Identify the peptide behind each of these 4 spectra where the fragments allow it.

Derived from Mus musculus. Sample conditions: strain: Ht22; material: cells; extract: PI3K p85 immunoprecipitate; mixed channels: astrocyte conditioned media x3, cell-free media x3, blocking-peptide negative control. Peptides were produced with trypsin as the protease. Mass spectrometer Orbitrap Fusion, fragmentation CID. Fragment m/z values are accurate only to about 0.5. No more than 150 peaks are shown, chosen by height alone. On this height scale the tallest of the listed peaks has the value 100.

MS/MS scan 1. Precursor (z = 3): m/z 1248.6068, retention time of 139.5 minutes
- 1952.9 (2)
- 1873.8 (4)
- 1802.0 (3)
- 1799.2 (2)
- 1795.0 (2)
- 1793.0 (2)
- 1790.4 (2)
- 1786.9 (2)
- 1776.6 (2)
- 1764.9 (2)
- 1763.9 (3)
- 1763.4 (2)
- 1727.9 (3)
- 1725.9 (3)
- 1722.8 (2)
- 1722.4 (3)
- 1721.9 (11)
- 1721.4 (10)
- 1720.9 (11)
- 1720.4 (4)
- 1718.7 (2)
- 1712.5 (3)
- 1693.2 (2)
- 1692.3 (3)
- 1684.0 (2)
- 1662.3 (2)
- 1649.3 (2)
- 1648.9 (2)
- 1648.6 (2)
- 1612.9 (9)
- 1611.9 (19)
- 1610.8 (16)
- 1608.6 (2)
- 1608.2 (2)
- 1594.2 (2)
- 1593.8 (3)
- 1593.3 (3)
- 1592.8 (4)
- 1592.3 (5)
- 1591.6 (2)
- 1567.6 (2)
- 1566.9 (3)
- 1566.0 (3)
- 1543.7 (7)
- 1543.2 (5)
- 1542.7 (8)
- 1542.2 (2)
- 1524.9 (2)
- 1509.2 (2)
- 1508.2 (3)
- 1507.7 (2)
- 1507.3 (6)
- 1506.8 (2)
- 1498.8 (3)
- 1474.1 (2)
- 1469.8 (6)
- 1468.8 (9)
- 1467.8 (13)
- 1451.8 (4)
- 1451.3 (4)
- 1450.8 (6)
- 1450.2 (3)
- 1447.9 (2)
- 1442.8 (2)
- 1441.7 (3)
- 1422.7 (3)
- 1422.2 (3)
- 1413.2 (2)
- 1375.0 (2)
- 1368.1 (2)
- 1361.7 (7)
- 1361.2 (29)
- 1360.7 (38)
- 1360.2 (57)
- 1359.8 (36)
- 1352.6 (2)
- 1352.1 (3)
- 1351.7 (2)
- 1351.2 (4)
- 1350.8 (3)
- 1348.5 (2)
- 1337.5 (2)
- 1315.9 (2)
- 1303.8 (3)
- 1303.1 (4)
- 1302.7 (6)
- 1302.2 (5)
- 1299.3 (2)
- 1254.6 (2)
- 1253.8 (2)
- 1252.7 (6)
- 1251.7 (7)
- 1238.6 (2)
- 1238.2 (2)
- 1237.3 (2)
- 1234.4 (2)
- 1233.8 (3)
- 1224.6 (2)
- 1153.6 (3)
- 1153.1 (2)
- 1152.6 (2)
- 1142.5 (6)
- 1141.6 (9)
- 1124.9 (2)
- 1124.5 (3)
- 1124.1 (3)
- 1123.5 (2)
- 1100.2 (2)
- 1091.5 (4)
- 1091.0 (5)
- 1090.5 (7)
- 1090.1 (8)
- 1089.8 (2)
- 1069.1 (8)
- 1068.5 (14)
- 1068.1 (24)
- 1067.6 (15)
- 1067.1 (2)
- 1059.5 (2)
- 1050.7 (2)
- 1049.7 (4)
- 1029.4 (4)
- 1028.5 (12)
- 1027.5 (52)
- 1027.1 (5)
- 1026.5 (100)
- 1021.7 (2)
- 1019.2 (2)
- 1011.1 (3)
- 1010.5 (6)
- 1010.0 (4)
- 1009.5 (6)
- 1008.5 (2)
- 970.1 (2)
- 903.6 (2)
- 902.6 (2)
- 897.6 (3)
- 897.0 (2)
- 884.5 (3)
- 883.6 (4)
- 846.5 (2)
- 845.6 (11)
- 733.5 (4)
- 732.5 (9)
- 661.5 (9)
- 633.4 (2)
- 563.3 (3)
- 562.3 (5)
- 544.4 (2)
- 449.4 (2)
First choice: [iTRAQ8plex]-GSLVALGFSDGQEARPEDIGWLN[Deamidated]GYNETTGER - near certain
Share of listed intensity explained: 36%; Cleavages seen: 16 of 31; From protein: Phosphatidylinositol 3-kinase regulatory subunit alpha (Pik3r1, P26450); Location: 35-66; Protein's organism: Mus musculus; Neutral mass: 3742.799 Da
Annotated peaks: [(1026.5, "y9"), (1359.8, "b23²⁺"), (1611.9, "y14 isotope"), (1610.8, "y14"), (1067.6, "b18²⁺"), (1720.9, "b30²⁺"), (845.6, "b6"), (1141.6, "y10"), (732.5, "b5"), (661.5, "b4"), (1090.1, "y19²⁺"), (1251.7, "b10"), (1252.7, "b10 isotope"), (1142.5, "y10 isotope"), (1009.5, "y9-NH3"), (1302.2, "b22²⁺"), (562.3, "b3"), (1592.8, "y14-H2O"), (1049.7, "b8"), (733.5, "b5 isotope"), (1010.0, "b17²⁺"), (1725.9, "y15"), (1450.2, "y26²⁺"), (1566.9, "b13 isotope"), (1566.0, "b13"), (1124.1, "b19²⁺"), (544.4, "b3-H2O"), (1542.2, "y28²⁺"), (1008.5, "y9-H2O"), (449.4, "b2"), (902.6, "b7"), (1793.0, "b15"), (846.5, "b6 isotope"), (1050.7, "b8 isotope")]

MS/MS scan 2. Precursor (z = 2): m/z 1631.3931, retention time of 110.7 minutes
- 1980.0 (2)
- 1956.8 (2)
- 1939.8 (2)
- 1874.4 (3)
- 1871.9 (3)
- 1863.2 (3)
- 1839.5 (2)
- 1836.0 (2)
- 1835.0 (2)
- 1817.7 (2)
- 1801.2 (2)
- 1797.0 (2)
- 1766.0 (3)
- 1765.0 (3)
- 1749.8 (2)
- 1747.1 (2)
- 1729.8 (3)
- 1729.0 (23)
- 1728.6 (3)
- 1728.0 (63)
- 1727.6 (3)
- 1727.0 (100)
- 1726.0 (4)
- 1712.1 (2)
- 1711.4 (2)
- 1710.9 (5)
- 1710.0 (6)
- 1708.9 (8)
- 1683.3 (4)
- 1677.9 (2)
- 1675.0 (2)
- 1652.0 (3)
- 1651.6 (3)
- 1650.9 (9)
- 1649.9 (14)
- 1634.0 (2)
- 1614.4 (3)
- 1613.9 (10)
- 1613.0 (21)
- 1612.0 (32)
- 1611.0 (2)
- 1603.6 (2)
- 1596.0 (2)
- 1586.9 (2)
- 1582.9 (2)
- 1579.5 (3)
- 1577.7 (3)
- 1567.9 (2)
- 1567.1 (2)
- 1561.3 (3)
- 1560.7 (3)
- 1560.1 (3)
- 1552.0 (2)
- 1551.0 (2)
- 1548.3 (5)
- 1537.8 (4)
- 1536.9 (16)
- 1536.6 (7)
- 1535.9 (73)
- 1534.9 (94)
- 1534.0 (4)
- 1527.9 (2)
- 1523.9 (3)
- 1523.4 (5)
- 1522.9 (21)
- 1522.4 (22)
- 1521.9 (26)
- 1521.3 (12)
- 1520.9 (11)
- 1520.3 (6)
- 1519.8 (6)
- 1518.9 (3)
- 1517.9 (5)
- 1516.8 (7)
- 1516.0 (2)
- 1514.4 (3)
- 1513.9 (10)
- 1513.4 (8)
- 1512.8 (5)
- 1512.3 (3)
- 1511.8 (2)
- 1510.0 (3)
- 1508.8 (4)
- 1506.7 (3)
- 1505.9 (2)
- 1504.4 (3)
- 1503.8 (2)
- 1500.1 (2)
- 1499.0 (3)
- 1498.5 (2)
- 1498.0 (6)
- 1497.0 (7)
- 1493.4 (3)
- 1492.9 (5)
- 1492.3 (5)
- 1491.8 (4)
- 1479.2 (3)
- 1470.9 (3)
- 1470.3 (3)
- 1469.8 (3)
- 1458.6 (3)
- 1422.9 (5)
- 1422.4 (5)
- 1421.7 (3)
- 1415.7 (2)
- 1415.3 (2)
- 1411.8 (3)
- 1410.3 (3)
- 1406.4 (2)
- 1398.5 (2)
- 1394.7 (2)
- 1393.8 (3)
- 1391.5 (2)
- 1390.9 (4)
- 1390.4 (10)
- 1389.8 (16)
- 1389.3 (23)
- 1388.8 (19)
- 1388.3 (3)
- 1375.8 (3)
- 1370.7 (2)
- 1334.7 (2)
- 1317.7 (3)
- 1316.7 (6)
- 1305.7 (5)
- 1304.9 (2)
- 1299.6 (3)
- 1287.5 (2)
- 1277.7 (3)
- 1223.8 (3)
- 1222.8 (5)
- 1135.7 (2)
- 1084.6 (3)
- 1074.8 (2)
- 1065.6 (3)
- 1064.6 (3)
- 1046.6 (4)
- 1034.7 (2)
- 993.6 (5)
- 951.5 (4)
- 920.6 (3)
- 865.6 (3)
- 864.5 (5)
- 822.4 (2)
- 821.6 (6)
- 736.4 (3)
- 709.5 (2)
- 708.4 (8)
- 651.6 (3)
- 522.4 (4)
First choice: [iTRAQ8plex]-NGFIQSLK[iTRAQ8plex]DDPSQ[Deamidated]STNVLGEAK[iTRAQ8plex] - toss-up; alternatively [iTRAQ8plex]-NGFIQSLK[iTRAQ8plex]DDPSQSTN[Deamidated]VLGEAK[iTRAQ8plex] - long shot; alternatively [iTRAQ8plex]-NGFIQSLK[iTRAQ8plex]DDPSQSTNVLGEAK[iTRAQ8plex] as its M+1 isotope - long shot
From protein: Immunoglobulin G-binding protein A (spa, P38507); Location: 123-144; Protein's organism: Staphylococcus aureus; Neutral mass: 3260.772 Da
Annotated peaks (best match): [(1727.0, "b10"), (1535.9, "y12"), (1612.0, "b9"), (1613.0, "b9 isotope"), (1650.9, "y13"), (1497.0, "b8"), (821.6, "y5"), (1498.0, "b8 isotope"), (1222.8, "y9"), (864.5, "b5"), (951.5, "b6"), (522.4, "y2"), (1046.6, "b7-H2O"), (1223.8, "y9 isotope"), (1064.6, "b7"), (1766.0, "y14"), (920.6, "y6"), (865.6, "b5 isotope"), (736.4, "b4"), (651.6, "y3"), (1034.7, "y7"), (1135.7, "y8"), (822.4, "y5 isotope")]

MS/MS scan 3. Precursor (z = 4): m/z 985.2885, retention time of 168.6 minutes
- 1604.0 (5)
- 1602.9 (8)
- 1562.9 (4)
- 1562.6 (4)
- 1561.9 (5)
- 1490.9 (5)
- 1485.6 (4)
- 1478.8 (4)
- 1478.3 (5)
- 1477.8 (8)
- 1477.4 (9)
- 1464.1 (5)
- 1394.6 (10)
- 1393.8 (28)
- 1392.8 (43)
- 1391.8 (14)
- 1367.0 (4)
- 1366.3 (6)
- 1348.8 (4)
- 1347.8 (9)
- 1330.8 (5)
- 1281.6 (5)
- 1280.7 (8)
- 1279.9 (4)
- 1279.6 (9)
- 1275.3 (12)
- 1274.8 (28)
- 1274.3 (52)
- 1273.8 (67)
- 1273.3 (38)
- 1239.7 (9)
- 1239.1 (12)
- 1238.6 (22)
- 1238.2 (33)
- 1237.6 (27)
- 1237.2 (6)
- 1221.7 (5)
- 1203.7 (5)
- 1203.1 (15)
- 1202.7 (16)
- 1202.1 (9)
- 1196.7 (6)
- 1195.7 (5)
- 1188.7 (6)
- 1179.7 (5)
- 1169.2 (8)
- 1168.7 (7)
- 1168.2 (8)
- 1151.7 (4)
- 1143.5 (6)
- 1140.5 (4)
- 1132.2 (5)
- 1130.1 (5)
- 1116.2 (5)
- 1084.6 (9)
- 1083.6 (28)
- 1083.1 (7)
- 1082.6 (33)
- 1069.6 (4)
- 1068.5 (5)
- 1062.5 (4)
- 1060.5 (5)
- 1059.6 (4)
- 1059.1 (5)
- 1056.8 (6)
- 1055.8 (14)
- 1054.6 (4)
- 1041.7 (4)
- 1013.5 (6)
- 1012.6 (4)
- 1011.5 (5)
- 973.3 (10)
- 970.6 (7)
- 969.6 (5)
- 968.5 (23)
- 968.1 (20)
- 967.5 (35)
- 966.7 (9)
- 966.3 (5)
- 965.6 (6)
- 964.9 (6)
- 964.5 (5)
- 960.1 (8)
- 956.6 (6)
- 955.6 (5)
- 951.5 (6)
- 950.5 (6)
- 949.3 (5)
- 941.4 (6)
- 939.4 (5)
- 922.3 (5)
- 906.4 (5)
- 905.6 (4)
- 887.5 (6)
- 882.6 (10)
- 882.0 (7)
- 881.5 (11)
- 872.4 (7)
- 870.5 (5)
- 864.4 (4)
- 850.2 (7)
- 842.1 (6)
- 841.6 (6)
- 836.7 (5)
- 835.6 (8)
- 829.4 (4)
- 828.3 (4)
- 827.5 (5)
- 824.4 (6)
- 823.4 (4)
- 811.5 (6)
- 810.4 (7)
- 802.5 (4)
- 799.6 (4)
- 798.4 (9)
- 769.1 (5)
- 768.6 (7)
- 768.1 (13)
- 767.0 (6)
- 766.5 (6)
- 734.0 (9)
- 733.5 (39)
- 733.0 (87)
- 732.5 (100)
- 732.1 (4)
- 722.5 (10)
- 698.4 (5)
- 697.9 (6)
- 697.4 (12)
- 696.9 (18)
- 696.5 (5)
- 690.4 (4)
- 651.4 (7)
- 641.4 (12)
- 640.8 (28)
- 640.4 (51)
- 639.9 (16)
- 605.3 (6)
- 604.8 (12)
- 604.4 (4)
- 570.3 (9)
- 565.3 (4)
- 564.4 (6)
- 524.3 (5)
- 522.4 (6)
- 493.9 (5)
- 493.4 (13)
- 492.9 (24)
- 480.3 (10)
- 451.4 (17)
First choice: [iTRAQ8plex]-TEADTEQ[Deamidated]QALPLPDLAEQFAPPDVAPPLLIK[iTRAQ8plex] as its M+1 isotope - likely; alternatively [iTRAQ8plex]-TEADTEQ[Deamidated]QALPLPDLAEQ[Deamidated]FAPPDVAPPLLIK[iTRAQ8plex] - long shot; alternatively [iTRAQ8plex]-TEADTEQQ[Deamidated]ALPLPDLAEQ[Deamidated]FAPPDVAPPLLIK[iTRAQ8plex] - long shot
From protein: Phosphatidylinositol 3-kinase regulatory subunit alpha (Pik3r1, P26450); Location: 104-134; Protein's organism: Mus musculus; Neutral mass: 3937.125 Da (M+1 peak)
Annotated peaks (best match): [(732.5, "y11²⁺"), (640.4, "b9²⁺"), (1273.3, "y21²⁺"), (1237.6, "b20²⁺"), (492.9, "y6²⁺"), (451.4, "y1"), (1055.8, "y7"), (768.1, "y12²⁺"), (1477.4, "b25²⁺"), (966.7, "y6-H2O"), (1279.6, "b9"), (1202.1, "b19²⁺"), (1602.9, "b12"), (1168.2, "y19²⁺"), (1056.8, "y7 isotope"), (564.4, "y2"), (1604.0, "b12 isotope"), (1367.0, "y10")]

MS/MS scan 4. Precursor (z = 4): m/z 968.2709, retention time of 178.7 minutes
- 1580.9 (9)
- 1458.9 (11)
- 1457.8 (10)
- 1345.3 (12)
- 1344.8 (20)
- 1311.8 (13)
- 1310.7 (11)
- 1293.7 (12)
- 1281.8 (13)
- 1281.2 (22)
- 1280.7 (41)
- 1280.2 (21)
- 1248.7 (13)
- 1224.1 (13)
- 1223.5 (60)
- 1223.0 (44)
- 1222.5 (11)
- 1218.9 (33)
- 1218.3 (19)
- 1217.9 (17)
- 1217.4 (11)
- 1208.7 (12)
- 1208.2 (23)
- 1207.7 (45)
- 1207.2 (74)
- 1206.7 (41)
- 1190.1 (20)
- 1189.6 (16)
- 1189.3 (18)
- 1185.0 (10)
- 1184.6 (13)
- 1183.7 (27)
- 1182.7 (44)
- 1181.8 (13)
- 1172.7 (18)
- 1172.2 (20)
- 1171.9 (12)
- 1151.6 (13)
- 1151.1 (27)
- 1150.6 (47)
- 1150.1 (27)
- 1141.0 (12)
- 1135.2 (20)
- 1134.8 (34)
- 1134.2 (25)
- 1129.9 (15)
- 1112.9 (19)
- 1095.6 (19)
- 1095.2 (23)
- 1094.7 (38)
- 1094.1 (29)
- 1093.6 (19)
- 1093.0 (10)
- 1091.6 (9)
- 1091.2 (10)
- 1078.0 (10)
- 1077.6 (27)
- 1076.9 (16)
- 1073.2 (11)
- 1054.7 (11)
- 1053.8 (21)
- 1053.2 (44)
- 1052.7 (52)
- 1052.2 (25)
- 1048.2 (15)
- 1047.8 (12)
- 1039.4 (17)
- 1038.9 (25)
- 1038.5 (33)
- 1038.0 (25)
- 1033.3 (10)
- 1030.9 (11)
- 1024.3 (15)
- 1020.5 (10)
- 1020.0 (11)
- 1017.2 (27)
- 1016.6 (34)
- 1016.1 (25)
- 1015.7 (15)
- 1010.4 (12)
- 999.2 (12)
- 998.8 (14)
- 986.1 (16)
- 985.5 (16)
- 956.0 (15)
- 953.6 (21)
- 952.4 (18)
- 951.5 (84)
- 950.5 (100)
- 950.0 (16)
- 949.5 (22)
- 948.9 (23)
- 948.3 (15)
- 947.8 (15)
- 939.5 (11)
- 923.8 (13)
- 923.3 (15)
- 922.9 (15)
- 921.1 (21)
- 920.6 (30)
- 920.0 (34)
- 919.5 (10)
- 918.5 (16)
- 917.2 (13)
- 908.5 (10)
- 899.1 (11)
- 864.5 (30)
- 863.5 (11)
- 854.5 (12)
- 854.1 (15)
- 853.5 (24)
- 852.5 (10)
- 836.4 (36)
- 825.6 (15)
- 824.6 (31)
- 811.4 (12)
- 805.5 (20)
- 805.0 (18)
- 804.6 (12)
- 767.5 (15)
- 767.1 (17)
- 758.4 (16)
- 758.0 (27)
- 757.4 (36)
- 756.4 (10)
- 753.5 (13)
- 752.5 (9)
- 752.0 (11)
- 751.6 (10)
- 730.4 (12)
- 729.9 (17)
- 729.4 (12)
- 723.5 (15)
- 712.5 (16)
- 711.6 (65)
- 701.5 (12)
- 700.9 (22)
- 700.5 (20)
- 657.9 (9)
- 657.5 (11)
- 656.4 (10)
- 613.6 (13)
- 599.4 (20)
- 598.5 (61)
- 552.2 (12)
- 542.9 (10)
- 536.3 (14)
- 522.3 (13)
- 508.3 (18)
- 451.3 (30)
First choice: [iTRAQ8plex]-RPLWLNWENPDIMSELLFQN[Deamidated]NEIIFK[iTRAQ8plex] as its M+1 isotope - long shot; alternatively [iTRAQ8plex]-RPLWLNWENPDIMSELLFQ[Deamidated]NN[Deamidated]EIIFK[iTRAQ8plex] - long shot; alternatively [iTRAQ8plex]-RPLWLNWENPDIMSELLFQ[Deamidated]N[Deamidated]NEIIFK[iTRAQ8plex] - long shot; alternatively [iTRAQ8plex]-RPLWLN[Deamidated]WENPDIMSELLFQNN[Deamidated]EIIFK[iTRAQ8plex] - long shot
Neutral mass: 3869.054 Da (M+1 peak)
Annotated peaks (best match): [(950.5, "y13²⁺"), (711.6, "y3"), (598.5, "y2"), (1182.7, "y7"), (1206.7, "b17²⁺"), (757.4, "b9²⁺"), (920.0, "b12²⁺"), (824.6, "y4"), (451.3, "y1"), (1183.7, "y7 isotope"), (1150.1, "b16²⁺"), (1016.1, "y14²⁺"), (1280.2, "b18²⁺"), (953.6, "y5"), (599.4, "y2 isotope"), (1093.6, "b15²⁺"), (712.5, "y3 isotope"), (825.6, "y4 isotope"), (1310.7, "y8"), (1458.9, "b21²⁺"), (1457.8, "y9")]